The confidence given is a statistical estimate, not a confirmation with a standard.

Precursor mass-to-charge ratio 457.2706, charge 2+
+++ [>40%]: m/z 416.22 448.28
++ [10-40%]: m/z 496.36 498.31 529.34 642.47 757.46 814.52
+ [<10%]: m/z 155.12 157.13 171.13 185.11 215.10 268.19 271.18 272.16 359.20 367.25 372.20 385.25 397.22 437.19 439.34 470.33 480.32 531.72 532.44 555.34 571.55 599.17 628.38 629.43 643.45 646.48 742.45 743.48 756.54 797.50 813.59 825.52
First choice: GLTLIGSSR(+10.01)
Posterior probability: 0.99
PTMs: a heavy SILAC label on R9
Error: -0.2 ppm
Backbone bonds with an ion: 5 of 8
Protein match: Ribulose-5-phosphate reductase (tarJ, A0A0H3K5U9)
Position in protein: 273-281
Protein's organism: Staphylococcus aureus
Observed mass: 912.527 Da
Ions assigned: prec-H2O^2 448.28; y4 416.22; b5 498.31; y5 529.34; y6 or b7 642.47; b4 385.25; b4-H2O 367.25; y7 743.48; y7^2 372.20; b5-H2O 480.32; y3 359.20; b6 555.34; a5 470.33; y1 185.11; b2 171.13

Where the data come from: Sample: Staphylococcus aureus subsp. aureus str. Newman. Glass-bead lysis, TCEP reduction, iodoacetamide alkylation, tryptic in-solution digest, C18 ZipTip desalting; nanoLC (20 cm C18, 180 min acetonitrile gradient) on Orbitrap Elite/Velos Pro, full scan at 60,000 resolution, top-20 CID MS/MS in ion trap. Recorded for this sample: strain: Newman; material: cells; medium: chemically defined medium without methionine; treatment: methionine addition after methionine deprivation; dose: 10 mM methionine. Protease: trypsin. MS2 resolution: low (0.5 m/z tolerance).